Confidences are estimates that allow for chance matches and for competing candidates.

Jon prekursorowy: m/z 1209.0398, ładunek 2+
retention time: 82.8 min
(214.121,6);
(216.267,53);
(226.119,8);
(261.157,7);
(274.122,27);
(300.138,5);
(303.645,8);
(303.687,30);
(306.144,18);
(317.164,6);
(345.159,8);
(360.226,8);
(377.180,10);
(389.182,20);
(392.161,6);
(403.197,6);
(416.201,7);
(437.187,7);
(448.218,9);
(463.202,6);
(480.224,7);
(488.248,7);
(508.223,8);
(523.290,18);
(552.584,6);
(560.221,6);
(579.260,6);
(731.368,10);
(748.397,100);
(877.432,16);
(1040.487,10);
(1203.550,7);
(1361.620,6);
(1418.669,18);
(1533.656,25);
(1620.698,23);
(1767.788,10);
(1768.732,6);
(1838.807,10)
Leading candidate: MAAAYAAFSN[Deamidated]GGTYYEPQYVNK
Confidence in the match: very high, 98%
Other candidates: none close
Mods: deamidation on N10
Chemical formula: C110H153N25O35S
Precursor error: -1.3 ppm
Share of listed intensity explained: 72%
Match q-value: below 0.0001
Organism: Streptococcus mutans
Observed mass: 2416.065 Da
Order not fixed by the main ion series: M1-A3, G12-T13, P17-Q18, N21-K22
Fragment matches: 748.397 = y6; 274.122 = b3; 1533.656 = y13; 1620.698 = y14; 389.182 = internal PQY; 1418.669 = y12; 523.290 = y4; 306.144 = internal AAY; 877.432 = y7; 377.180 = internal YVN; 731.368 = y6-NH3; 1838.807 = y16; 1767.788 = y15; 1040.487 = y8; 508.223 = b5; 226.119 = internal PQ; 345.159 = b4; 360.226 = y3; 1203.550 = y9; 261.157 = y2; 488.248 = internal PQYV; 480.224 = a5; 579.260 = b6; 317.164 = a4; 214.121 = internal VN; 1361.620 = y11

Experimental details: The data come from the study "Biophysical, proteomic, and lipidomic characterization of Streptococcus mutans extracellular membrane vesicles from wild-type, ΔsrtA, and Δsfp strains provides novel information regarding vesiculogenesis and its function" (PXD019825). This sample is of Streptococcus mutans serotype C origin. The sample: material: cytoplasmic membrane; medium: Terleckyj defined medium; genotype: wild type. Cleavage enzyme: trypsin. The experiment used Q Exactive HF as its mass spectrometer.